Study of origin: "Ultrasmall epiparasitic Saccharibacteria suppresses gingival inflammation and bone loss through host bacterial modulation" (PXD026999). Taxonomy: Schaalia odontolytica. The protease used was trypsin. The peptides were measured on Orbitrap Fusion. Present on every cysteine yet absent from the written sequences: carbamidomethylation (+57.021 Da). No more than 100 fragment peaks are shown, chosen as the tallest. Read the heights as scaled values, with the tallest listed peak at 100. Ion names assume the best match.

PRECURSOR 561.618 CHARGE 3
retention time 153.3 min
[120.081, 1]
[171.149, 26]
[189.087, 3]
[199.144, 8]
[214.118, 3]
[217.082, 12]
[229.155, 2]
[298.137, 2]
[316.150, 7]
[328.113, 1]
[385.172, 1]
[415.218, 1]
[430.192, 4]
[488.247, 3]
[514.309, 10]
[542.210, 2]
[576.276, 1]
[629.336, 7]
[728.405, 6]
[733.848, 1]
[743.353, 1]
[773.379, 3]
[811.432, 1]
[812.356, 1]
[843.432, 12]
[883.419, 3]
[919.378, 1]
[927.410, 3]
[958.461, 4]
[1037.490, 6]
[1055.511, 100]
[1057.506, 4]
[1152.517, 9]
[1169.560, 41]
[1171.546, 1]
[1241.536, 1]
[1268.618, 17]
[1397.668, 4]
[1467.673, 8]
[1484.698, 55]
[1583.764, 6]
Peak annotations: 171.149 [a2], 189.087 [int. SE-CO], 199.144 [b2], 214.118 [int. VN], 217.082 [int. SE], 298.137 [int. VSE-H2O], 316.150 [int. VSE], 328.113 [int. PDD], 415.218 [b4], 430.192 [int. SEVN], 514.309 [y4], 542.210 [int. PDDVD], 576.276 [y10-H2O++], 629.336 [y5], 728.405 [y6], 733.848 [y13-H2O++], 843.432 [y7], 958.461 [y8], 1055.511 [y9], 1169.560 [y10], 1268.618 [y11], 1397.668 [y12], 1467.673 [y13-NH3], 1484.698 [y13], 1583.764 [y14]
Best hit: VVSEVNPDDVDNRPK, probability 99%
Modifications: none
Explained intensity: 89%
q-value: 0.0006
From protein: Aspartate-semialdehyde dehydrogenase (asd, A0A6N2RPV9)
Position in protein: 108-122
Organism: Schaalia odontolytica
Precursor neutral mass: 1681.832 Da
Order not shown by the fragments: N12-K15